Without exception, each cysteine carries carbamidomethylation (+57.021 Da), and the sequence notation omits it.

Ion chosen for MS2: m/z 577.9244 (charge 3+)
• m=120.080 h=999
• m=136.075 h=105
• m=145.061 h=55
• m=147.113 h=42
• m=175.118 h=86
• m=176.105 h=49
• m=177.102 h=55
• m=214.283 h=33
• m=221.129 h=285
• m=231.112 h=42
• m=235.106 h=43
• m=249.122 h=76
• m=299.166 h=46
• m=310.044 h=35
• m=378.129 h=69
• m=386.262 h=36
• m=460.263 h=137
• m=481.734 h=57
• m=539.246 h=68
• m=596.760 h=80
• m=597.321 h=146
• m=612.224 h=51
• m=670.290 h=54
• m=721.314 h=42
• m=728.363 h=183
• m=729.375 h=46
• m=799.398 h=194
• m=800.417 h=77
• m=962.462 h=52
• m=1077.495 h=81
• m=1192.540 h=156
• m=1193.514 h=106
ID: SGFTFDDYAMHWVR
P(correct): 99%
Could also be: nothing close
Calculated monoisotopic mass: 1730.7511 Da
Intensity explained: 80%
Bonds covered: 10 of 13
Precursor neutral mass: 1730.751 Da
Specificity: one end was not made by the enzyme
Order not fixed by the main ion series: S1-G2, F3-T4, W12-V13
Annotated peaks:
• m=120.080 h=999 imm. F
• m=136.075 h=105 imm. Y
• m=145.061 h=55 b(2)
• m=147.113 h=42 ?
• m=175.118 h=86 y(1)
• m=176.105 h=49 ?
• m=177.102 h=55 ?
• m=214.283 h=33 ?
• m=221.129 h=285 int. FT-CO
• m=231.112 h=42 int. FT-H2O
• m=235.106 h=43 int. YA
• m=249.122 h=76 int. FT
• m=299.166 h=46 y(4) 2+
• m=310.044 h=35 ?
• m=378.129 h=69 int. FDD
• m=386.262 h=36 ?
• m=460.263 h=137 y(3)
• m=481.734 h=57 y(7) 2+
• m=539.246 h=68 y(8) 2+
• m=596.760 h=80 y(9) 2+
• m=597.321 h=146 y(4)
• m=612.224 h=51 ?
• m=670.290 h=54 y(10) 2+
• m=721.314 h=42 ?
• m=728.363 h=183 y(5)
• m=729.375 h=46 ?
• m=799.398 h=194 y(6)
• m=800.417 h=77 ?
• m=962.462 h=52 y(7)
• m=1077.495 h=81 y(8)
• m=1192.540 h=156 ?
• m=1193.514 h=106 ?

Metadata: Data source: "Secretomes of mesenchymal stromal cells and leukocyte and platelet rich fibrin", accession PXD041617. The specimen is from Homo sapiens. Proteolysis was carried out with trypsin. Fragmentation was carried out by HCD, with LTQ Orbitrap Elite as the instrument.